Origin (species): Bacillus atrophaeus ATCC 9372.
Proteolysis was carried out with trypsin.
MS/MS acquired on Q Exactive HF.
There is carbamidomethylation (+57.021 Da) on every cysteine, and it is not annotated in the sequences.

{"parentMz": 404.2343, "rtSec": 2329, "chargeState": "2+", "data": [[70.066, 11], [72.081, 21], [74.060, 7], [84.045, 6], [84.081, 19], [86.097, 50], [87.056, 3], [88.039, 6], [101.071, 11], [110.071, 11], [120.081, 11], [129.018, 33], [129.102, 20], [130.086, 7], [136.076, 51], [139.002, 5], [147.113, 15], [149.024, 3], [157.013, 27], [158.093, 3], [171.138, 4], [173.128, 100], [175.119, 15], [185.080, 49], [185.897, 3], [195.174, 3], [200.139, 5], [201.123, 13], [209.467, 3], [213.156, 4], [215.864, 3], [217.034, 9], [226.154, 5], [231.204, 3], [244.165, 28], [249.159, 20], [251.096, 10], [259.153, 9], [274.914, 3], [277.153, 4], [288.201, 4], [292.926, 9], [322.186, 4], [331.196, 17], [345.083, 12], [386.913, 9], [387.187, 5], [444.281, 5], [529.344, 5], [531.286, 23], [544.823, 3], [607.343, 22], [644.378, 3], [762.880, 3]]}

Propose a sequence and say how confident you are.
* TVYLSPK | 99%

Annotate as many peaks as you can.
a2 173.128
Y immonium 136.076
L/I immonium 86.097
y2 244.165
y5 607.343
V immonium 72.081
y1-H2O 129.102
int YL-CO 249.159
K-NH3 immonium 84.081
y3 331.196
y1 147.113
b2 201.123
P immonium 70.066
a1 74.060
y1-NH3 130.086
y2-H2O 226.154
y4 444.281
int YL 277.153